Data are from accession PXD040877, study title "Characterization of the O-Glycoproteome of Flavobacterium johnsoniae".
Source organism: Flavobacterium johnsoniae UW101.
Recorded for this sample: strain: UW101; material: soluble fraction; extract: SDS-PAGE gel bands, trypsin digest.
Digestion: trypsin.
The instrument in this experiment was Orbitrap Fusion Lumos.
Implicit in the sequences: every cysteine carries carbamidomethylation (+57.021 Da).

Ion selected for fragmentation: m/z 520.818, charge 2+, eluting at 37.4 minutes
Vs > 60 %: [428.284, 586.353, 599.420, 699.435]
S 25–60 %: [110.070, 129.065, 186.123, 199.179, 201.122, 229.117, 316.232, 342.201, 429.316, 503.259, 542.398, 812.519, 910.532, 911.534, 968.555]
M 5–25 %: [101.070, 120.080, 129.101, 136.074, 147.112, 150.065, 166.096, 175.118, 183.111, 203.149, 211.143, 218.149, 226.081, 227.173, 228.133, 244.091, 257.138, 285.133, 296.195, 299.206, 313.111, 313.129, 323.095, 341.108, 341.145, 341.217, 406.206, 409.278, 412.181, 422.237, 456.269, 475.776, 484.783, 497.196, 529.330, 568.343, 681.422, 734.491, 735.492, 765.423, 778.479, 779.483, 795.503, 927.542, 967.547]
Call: LN(deam)LLGTPLAK
Reliability: 99%
PTMs: deamidation on N2; Theoretical neutral mass: 1039.6277 Da; Explained intensity: 35%; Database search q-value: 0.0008; Species: Flavobacterium johnsoniae; Order taken from the database: P7-L8
Ions assigned: 129.101 [y1-H2O], 147.112 [y1], 201.122 [a2], 218.149 [y2], 229.117 [b2], 341.217 [y7-H2O²⁺], 342.201 [b3], 428.284 [y4], 529.330 [y5], 568.343 [y6-H2O], 586.353 [y6], 681.422 [y7-H2O], 699.435 [y7], 812.519 [y8], 927.542 [y9]